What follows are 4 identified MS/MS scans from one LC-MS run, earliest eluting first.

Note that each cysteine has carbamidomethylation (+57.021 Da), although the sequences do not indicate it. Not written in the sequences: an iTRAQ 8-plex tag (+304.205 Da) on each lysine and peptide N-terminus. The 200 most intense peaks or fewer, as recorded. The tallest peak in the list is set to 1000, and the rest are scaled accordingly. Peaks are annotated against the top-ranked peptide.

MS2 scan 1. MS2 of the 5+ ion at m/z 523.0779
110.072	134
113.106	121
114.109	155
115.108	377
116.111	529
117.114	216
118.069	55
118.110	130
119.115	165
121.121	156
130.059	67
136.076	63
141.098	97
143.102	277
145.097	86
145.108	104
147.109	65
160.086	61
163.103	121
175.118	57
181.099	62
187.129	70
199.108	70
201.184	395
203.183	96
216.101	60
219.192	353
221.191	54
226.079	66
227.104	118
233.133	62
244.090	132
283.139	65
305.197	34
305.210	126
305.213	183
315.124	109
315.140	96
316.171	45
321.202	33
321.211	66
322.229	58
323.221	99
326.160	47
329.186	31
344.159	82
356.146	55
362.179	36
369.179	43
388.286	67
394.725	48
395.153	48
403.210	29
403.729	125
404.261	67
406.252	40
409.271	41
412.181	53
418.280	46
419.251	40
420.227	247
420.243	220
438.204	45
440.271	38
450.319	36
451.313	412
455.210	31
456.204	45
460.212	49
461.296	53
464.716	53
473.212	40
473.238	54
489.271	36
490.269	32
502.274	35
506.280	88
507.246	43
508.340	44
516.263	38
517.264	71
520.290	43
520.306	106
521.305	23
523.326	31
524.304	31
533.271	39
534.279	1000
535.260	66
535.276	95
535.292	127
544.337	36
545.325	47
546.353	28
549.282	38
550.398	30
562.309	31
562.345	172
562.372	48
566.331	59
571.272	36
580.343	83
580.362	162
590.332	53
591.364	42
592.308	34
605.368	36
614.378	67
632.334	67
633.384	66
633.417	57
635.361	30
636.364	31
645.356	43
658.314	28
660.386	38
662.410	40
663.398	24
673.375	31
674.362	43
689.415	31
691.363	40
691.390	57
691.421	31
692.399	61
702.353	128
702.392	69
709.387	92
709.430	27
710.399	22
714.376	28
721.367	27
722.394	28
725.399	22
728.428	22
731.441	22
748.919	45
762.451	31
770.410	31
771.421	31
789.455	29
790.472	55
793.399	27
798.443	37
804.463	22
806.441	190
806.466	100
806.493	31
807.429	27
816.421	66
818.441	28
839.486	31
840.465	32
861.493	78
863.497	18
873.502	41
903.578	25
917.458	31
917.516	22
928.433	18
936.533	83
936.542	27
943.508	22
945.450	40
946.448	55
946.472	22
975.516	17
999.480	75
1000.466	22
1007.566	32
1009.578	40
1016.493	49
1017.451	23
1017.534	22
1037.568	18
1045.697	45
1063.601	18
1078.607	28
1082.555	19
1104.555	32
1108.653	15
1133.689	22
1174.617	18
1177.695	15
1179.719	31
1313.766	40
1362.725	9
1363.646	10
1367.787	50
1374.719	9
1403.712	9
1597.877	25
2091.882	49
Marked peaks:
| m/z | ion |
|---|---|
| 113.106 | reporter |
| 114.109 | reporter |
| 115.108 | reporter |
| 116.111 | reporter |
| 117.114 | reporter |
| 118.110 | reporter |
| 119.115 | reporter |
| 121.121 | reporter |
| 283.139 | int NPA |
| 305.210 | tag ion |
| 315.124 | int ANE |
| 356.146 | int EPE |
| 394.725 | y4-H2O++ |
| 403.729 | y4++ |
| 412.181 | int PANE |
| 420.243 | b1 |
| 451.313 | y1 |
| 506.280 | a2 |
| 516.263 | b2-H2O |
| 517.264 | b2-NH3 |
| 534.279 | b2 |
| 535.276 | b2 M+1 |
| 535.292 | b2 M+1 |
| 562.345 | y2-H2O |
| 580.362 | y2 |
| 691.390 | y3-H2O |
| 692.399 | y3-NH3 |
| 702.392 | b4 |
| 709.387 | y3 |
| 710.399 | y3 M+1 |
| 748.919 | y7++ |
| 789.455 | y4-NH3 |
| 798.443 | y8++ |
| 806.466 | y4 |
| 816.421 | b5 |
| 917.458 | y5-H2O |
| 928.433 | b6-NH3 |
| 943.508 | b12-NH3++ |
| 945.450 | b6 |
| 999.480 | b7-NH3 |
| 1000.466 | b7-NH3 M+1 |
| 1016.493 | b7 |
| 1367.787 | y6 |
Possible sequences:
1. DNPANEAVEKEPEEK (0.99)
Cleavages seen: 12 of 14; Species: Arachis hypogaea

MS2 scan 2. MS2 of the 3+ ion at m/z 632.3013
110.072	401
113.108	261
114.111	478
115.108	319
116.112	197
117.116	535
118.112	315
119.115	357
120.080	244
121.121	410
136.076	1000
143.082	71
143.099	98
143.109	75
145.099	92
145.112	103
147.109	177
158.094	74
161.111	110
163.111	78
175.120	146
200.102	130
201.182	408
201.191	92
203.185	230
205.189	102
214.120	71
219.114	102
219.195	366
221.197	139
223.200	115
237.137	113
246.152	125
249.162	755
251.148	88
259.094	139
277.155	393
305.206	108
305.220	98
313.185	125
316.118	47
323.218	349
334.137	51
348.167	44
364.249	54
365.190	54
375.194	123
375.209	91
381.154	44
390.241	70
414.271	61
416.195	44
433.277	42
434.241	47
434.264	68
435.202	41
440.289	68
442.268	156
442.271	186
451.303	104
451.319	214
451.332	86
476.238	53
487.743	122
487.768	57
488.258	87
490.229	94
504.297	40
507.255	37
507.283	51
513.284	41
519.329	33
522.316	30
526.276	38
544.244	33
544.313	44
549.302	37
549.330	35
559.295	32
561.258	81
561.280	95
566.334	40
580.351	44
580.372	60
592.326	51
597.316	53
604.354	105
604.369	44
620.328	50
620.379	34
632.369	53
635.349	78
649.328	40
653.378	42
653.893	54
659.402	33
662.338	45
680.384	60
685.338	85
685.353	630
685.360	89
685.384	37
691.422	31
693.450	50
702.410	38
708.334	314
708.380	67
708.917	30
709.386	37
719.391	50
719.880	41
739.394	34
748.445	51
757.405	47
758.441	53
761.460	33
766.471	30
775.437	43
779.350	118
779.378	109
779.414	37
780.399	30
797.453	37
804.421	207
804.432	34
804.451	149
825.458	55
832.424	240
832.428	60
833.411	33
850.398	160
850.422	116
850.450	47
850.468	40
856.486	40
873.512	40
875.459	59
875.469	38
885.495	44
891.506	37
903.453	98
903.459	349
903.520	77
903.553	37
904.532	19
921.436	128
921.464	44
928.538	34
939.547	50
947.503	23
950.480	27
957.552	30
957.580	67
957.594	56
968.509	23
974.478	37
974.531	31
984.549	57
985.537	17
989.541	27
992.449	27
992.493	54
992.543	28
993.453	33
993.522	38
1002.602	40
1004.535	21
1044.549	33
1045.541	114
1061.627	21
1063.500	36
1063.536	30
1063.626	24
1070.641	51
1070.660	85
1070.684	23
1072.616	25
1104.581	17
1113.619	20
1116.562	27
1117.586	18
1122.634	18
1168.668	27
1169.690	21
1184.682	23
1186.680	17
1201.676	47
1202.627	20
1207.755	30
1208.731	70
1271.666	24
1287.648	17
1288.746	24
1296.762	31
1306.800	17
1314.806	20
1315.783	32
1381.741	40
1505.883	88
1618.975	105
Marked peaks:
| m/z | ion |
|---|---|
| 110.072 | Imm-H |
| 113.108 | reporter |
| 114.111 | reporter |
| 115.108 | reporter |
| 116.112 | reporter |
| 117.116 | reporter |
| 118.112 | reporter |
| 119.115 | reporter |
| 121.121 | reporter |
| 158.094 | y1-NH3 |
| 175.120 | y1 |
| 214.120 | int AAA |
| 246.152 | y2 |
| 316.118 | int ADE |
| 334.137 | int DFA |
| 375.194 | y3 |
| 414.271 | a1 |
| 442.271 | b1 |
| 487.743 | b7++ |
| 490.229 | y4 |
| 544.244 | y5-NH3 |
| 561.258 | y5 |
| 685.360 | b4 |
| 708.334 | y6 |
| 779.378 | y7 |
| 804.432 | a5 |
| 832.424 | b5 |
| 850.398 | y8 |
| 875.469 | a6 |
| 903.453 | y9-H2O |
| 903.459 | b6 |
| 921.436 | y9 |
| 974.478 | b7 |
| 992.493 | y10 |
| 1045.541 | b8 |
| 1063.500 | y11 |
| 1116.562 | b9 |
Possible sequences:
1. HAGDFAAAAAFADEAR (0.99)
Cleavages seen: 13 of 15

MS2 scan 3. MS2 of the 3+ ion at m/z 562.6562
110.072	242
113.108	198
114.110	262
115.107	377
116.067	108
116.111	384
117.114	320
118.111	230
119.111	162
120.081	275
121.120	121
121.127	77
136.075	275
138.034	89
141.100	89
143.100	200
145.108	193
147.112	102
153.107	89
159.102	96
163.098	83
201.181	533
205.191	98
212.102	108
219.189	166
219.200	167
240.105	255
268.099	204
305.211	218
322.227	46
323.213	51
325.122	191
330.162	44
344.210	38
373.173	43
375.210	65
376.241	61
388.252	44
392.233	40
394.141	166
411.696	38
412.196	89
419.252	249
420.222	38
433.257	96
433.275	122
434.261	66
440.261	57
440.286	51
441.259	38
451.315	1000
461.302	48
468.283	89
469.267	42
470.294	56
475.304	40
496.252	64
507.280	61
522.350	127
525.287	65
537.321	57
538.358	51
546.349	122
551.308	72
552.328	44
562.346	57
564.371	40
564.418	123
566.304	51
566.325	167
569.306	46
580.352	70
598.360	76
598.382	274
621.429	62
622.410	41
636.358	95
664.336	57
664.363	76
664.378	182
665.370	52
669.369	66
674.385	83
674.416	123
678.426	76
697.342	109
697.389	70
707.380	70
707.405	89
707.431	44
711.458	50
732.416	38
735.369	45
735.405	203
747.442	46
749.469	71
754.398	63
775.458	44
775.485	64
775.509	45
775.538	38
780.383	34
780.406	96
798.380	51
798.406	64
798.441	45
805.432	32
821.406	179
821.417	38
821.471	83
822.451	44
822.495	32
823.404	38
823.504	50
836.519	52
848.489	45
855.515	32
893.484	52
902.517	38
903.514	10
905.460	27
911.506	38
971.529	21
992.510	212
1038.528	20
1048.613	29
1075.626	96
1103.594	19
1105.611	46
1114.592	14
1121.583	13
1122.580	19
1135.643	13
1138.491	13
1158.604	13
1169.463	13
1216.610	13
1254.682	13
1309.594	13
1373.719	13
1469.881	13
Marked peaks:
| m/z | ion |
|---|---|
| 113.108 | reporter |
| 114.110 | reporter |
| 115.107 | reporter |
| 116.111 | reporter |
| 117.114 | reporter |
| 118.111 | reporter |
| 119.111 | reporter |
| 121.120 | reporter |
| 305.211 | tag ion |
| 388.252 | y4++ |
| 419.252 | b1 |
| 451.315 | y1 |
| 552.328 | y7-NH3++ |
| 564.418 | y2 |
| 566.325 | b2 |
| 669.369 | a3 |
| 678.426 | y3 |
| 697.342 | b3 |
| 775.509 | y4 |
| 780.406 | b4-H2O |
| 798.406 | b4 |
| 893.484 | b5-H2O |
| 911.506 | b5 |
| 1103.594 | y7-NH3 |
| 1122.580 | b7 |
Possible sequences:
1. NFMTLPNIK (0.99)
Cleavages seen: 8 of 8

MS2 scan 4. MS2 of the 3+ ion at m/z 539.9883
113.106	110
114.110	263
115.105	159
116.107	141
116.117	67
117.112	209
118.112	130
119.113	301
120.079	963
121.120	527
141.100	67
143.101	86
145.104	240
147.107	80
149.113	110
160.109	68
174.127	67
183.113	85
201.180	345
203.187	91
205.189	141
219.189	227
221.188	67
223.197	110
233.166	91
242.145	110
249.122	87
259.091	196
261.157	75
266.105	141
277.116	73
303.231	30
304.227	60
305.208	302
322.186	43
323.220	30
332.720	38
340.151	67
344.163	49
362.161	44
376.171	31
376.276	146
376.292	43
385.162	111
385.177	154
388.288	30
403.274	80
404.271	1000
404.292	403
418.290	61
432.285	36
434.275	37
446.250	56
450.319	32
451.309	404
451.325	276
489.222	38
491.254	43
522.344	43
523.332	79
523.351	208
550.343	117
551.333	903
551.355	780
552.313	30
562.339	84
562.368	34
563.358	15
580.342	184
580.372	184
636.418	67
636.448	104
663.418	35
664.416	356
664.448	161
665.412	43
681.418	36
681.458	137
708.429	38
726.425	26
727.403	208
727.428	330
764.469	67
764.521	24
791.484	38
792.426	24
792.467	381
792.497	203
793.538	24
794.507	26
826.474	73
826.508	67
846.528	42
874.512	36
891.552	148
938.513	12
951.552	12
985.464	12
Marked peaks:
| m/z | ion |
|---|---|
| 113.106 | reporter |
| 114.110 | reporter |
| 115.105 | reporter |
| 116.107 | reporter |
| 116.117 | reporter |
| 117.112 | reporter |
| 118.112 | reporter |
| 119.113 | reporter |
| 121.120 | reporter |
| 376.292 | a1 |
| 404.292 | b1 |
| 451.325 | y1 |
| 523.351 | a2 |
| 551.355 | b2 |
| 562.339 | y2-H2O |
| 563.358 | y2-NH3 |
| 580.372 | y2 |
| 636.448 | a3 |
| 664.448 | b3 |
| 727.428 | y3 |
| 792.497 | b4 |
| 826.508 | y4 |
| 874.512 | b5-NH3 |
| 891.552 | b5 |
Possible sequences:
1. VFLQVFEK (0.90)
2. VFIQVFEK (0.05)
The I/L forms fit the peaks equally well.
Cleavages seen: 7 of 7

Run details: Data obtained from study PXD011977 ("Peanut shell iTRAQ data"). The sample was prepared from Arachis hypogaea. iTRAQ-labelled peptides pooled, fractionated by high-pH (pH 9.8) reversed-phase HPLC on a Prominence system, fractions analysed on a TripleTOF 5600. Experimental condition: run type: fraction series; material: shell; extract: high-pH reversed-phase peptide fraction; itraq channels: mixed treatment conditions. Digestion was done with trypsin. Data acquired on TripleTOF 5600.